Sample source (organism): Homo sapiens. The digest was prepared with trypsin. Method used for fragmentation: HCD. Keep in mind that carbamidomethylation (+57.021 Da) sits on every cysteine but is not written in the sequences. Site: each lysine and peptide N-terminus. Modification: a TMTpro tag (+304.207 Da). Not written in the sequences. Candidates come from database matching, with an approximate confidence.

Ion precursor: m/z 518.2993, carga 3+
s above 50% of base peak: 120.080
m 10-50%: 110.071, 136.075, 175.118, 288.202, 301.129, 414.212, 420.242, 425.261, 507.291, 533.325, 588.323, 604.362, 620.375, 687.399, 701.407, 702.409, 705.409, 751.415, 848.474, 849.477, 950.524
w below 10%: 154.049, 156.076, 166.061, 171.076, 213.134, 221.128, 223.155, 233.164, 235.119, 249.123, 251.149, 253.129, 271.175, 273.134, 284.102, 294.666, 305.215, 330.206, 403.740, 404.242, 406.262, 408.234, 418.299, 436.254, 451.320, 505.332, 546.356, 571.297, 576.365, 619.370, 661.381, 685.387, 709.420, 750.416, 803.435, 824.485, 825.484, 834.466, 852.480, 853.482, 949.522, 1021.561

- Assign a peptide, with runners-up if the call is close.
  DLATFLYHLR (confident, 99%)

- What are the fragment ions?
  * 120.080 = immonium F
* 420.242 = b1
* 533.325 = b2
* 588.323 = y4
* 604.362 = b3
* 136.075 = immonium Y
* 701.407 = y5
* 175.118 = y1
* 110.071 = immonium H
* 705.409 = b4
* 687.399 = b4-18
* 425.261 = y3
* 301.129 = int(YH)
* 414.212 = int(LYH)
* 288.202 = y2
* 848.474 = y6
* 213.134 = y3^2
* 408.234 = y3-17
* 221.128 = int(TF-28)
* 251.149 = int(HL)
* 505.332 = a2
* 853.482 = b5 13C
* 852.480 = b5
* 949.522 = y7
* 305.215 = tag ion
* 294.666 = y4^2
* 576.365 = a3
* 571.297 = y4-17
* 834.466 = b5-18
* 273.134 = int(YH-28)
* 223.155 = int(HL-28)
* 249.123 = int(TF)
* 824.485 = a5
* 271.175 = y2-17

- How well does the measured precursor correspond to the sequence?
  A theoretical m/z of 518.2984 puts the error at +1.7 ppm.